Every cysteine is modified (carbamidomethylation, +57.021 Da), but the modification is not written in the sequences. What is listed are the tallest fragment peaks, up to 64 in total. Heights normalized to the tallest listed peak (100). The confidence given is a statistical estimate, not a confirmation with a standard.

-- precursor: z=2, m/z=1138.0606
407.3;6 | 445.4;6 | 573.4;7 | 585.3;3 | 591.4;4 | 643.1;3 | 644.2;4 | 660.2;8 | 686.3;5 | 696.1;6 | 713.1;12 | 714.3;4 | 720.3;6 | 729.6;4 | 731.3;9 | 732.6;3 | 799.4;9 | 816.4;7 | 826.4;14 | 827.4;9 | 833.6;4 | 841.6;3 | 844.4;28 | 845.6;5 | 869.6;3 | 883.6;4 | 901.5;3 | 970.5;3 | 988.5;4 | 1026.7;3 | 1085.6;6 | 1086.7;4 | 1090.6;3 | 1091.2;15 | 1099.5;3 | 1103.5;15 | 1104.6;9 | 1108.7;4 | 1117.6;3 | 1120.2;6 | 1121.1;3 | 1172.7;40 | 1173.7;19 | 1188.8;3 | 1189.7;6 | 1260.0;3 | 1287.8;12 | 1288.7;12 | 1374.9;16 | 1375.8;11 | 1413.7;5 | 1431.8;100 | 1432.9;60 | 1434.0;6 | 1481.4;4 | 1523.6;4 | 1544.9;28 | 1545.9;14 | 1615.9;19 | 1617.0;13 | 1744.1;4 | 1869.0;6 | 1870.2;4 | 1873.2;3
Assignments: {"y3+": 407.3, "y5+": 591.4, "y6+": 720.3, "y7+": 833.6, "y10+": 1172.7, "y11+": 1287.8, "y12+": 1374.9, "y13+": 1431.8, "y14+": 1544.9, "y15+": 1615.9, "y16+": 1744.1, "b5+": 660.2, "b6+": 731.3, "b7+": 844.4, "b8+": 901.5, "b9+": 988.5, "b10+": 1103.5, "b17+": 1869.0, "y5-H2O+": 573.4, "y13-H2O+": 1413.7, "b5-NH3+": 643.1, "b7-H2O+": 826.4, "b8-H2O+": 883.6, "b9-H2O+": 970.5, "b7+ isotope": 845.6, "b10+ isotope": 1104.6, "y10+ isotope": 1173.7, "y11+ isotope": 1288.7, "y12+ isotope": 1375.8, "y13+ isotope": 1432.9, "y14+ isotope": 1545.9, "y15+ isotope": 1617.0, "b17+ isotope": 1870.2}
Peptide candidates:
* SPW(+31.99)EQAIGSDPELLEALYPK, fairly high, 85%
Modified residues: dioxidation on W3
Theoretical neutral mass: 2274.1056 Da
Share of listed intensity explained: 76%
Bonds covered: 11 of 19
Protein match: Myozenin-2 (Myoz2, Q9JJW5)
Species: Mus musculus
Observed mass: 2274.107 Da
Order not shown by the fragments: S1-E4, P11-L13, A16-L17, Y18-K20

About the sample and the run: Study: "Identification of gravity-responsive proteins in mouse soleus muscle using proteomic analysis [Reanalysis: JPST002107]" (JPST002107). Sample species: Mus musculus. Sample conditions: strain: C57BL/6J; material: soleus muscle; treatment: hypergravity. The digestion used trypsin. MS/MS acquired on LTQ Orbitrap Elite. MS2 resolution: low (0.5 m/z tolerance).